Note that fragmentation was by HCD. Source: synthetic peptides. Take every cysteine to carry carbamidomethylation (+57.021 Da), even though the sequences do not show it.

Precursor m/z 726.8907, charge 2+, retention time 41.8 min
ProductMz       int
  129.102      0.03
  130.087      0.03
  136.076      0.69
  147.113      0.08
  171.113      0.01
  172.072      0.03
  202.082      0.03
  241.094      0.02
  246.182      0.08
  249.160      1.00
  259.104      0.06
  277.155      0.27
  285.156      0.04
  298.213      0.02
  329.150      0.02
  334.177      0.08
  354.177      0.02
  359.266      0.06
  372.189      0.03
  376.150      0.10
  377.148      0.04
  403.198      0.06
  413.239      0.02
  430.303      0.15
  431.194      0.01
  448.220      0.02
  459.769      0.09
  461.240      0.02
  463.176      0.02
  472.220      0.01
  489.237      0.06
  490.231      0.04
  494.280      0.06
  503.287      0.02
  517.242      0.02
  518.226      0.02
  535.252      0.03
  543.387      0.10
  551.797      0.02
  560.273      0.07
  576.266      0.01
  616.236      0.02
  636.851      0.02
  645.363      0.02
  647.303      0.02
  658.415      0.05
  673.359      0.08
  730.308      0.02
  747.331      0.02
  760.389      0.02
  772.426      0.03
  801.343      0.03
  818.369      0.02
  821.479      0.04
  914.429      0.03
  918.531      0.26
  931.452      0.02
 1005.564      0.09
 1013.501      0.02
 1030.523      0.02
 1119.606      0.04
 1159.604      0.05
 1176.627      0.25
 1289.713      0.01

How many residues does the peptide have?
Its length is 13 residues.

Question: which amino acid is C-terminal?
K, lysine.

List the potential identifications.
YLGNSPYDIALVK
Est. probability: 0.99

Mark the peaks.
129.102 is y(1)-H2O, 130.087 is y(1)-NH3, 136.076 is imm. Y, 147.113 is y(1), 171.113 is internal-LG, 172.072 is internal-GN, 202.082 is internal-NS, 241.094 is internal-GNS-H2O, 246.182 is y(2), 249.160 is a(2), 259.104 is internal-GNS, 277.155 is b(2), 285.156 is internal-LGN, 298.213 is internal-IAL, 334.177 is b(3), 359.266 is y(3), 372.189 is internal-LGNS, 376.150 is internal-PYD, 413.239 is internal-DIAL, 430.303 is y(4), 431.194 is b(4)-NH3, 448.220 is b(4), 459.769 is y(8)^2+, 489.237 is internal-PYDI, 494.280 is y(9)-H2O^2+, 503.287 is y(9)^2+, 517.242 is b(5)-H2O, 518.226 is b(5)-NH3, 535.252 is b(5), 543.387 is y(5), 551.797 is y(10)-NH3^2+, 560.273 is internal-PYDIA, 636.851 is y(12)-NH3^2+, 645.363 is y(12)^2+, 658.415 is y(6), 673.359 is internal-PYDIAL, 821.479 is y(7), 918.531 is y(8), 1005.564 is y(9), 1119.606 is y(10), 1159.604 is y(11)-NH3, 1176.627 is y(11), 1289.713 is y(12)

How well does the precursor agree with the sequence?
The computed m/z is 726.8903; the error is therefore +0.6 ppm.